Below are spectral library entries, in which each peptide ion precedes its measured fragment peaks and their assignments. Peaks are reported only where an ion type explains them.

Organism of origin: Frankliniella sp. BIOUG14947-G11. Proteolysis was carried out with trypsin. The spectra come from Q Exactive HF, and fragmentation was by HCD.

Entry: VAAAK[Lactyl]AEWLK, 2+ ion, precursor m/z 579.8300
1. 129.102 / 19 (y1-H2O)
2. 143.118 / 59 (a2)
3. 147.113 / 28 (y1)
4. 171.112 / 100 (b2)
5. 214.119 / 50 (int(AAA))
6. 242.149 / 42 (b3)
7. 260.196 / 14 (y2)
8. 343.197 / 18 (int(AAK[Lactyl]))
9. 387.166 / 12 (int(AEW))
10. 414.234 / 17 (int(AAAK[Lactyl]))
11. 423.738 / 19 (y6^2+)
12. 446.275 / 19 (y3)
13. 459.256 / 25 (y7^2+)
14. 646.355 / 70 (y5)
15. 846.471 / 54 (y6)
16. 917.512 / 65 (y7)
17. 988.548 / 100 (y8)
18. 1059.575 / 41 (y9)
Confidence: 0.90

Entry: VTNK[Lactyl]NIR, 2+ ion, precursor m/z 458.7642
1. 173.128 / 42 (a2)
2. 175.119 / 18 (y1)
3. 183.113 / 5 (b2-H2O)
4. 201.123 / 23 (b2)
5. 216.098 / 3 (int(TN))
6. 288.203 / 5 (y2)
7. 315.165 / 4 (b3)
8. 358.706 / 11 (y5^2+)
9. 400.716 / 9 (y6-NH3^2+)
10. 402.246 / 21 (y3)
11. 409.229 / 20 (y6^2+)
12. 449.756 / 3 (prec-H2O^2+)
13. 602.362 / 25 (y4)
14. 699.376 / 9 (y5-NH3)
15. 716.404 / 100 (y5)
16. 799.439 / 8 (y6-H2O)
17. 800.423 / 8 (y6-NH3)
18. 817.452 / 73 (y6)
Confidence: 0.90

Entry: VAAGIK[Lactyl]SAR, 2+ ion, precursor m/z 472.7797
1. 143.118 / 50 (a2)
2. 171.113 / 52 (b2)
3. 175.119 / 15 (y1)
4. 242.150 / 7 (b3)
5. 323.698 / 10 (y5^2+)
6. 333.188 / 18 (y3)
7. 352.209 / 12 (y6^2+)
8. 387.728 / 15 (y7^2+)
9. 533.304 / 44 (y4)
10. 646.387 / 14 (y5)
11. 703.409 / 56 (y6)
12. 774.446 / 100 (y7)
13. 845.484 / 42 (y8)
Confidence: 0.90

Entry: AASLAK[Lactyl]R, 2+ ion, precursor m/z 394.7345
1. 115.087 / 48 (a2)
2. 143.081 / 33 (b2)
3. 159.076 / 4 (int(AS))
4. 173.128 / 37 (int(SL-CO))
5. 175.119 / 18 (y1)
6. 201.123 / 12 (int(SL))
7. 212.103 / 8 (b3-H2O)
8. 230.114 / 11 (b3)
9. 244.165 / 4 (int(AK[Lactyl]-CO))
10. 272.159 / 4 (int(AK[Lactyl]))
11. 280.182 / 6 (y4^2+)
12. 314.693 / 7 (y5-H2O^2+)
13. 325.186 / 3 (b4-H2O)
14. 350.211 / 4 (y6-H2O^2+)
15. 358.209 / 5 (y2-NH3)
16. 375.234 / 14 (y2)
17. 385.727 / 3 (prec-H2O^2+)
18. 446.272 / 81 (y3)
19. 559.355 / 30 (y4)
20. 628.379 / 3 (y5-H2O)
21. 646.387 / 100 (y5)
22. 699.416 / 4 (y6-H2O)
23. 717.422 / 10 (y6)
Confidence: 0.90